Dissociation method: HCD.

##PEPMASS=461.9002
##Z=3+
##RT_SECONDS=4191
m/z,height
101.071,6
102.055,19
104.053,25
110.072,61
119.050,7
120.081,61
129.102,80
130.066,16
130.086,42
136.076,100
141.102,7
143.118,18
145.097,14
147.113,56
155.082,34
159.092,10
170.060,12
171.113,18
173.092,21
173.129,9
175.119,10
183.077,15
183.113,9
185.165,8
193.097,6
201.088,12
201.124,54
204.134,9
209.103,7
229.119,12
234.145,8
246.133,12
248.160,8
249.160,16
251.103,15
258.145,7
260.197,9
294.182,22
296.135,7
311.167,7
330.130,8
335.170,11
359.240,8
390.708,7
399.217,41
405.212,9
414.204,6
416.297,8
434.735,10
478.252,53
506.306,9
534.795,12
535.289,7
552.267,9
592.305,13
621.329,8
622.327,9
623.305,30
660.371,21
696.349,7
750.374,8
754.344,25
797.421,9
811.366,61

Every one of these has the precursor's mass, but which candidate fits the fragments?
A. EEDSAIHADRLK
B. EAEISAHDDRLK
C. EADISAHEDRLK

Answer: C

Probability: 99%
Annotated peaks:
102.055  a_1
110.072  immonium H
129.102  y_1-H2O
130.086  y_1-NH3
147.113  y_1
173.092  a_2
183.077  b_2-H2O
201.088  b_2
260.197  y_2
296.135  internal-SAH
390.708  y_6-NH3++
399.217  y_6++
416.297  y_3
434.735  y_7++
478.252  y_8++
534.795  y_9++
592.305  y_10++
660.371  y_5
797.421  y_6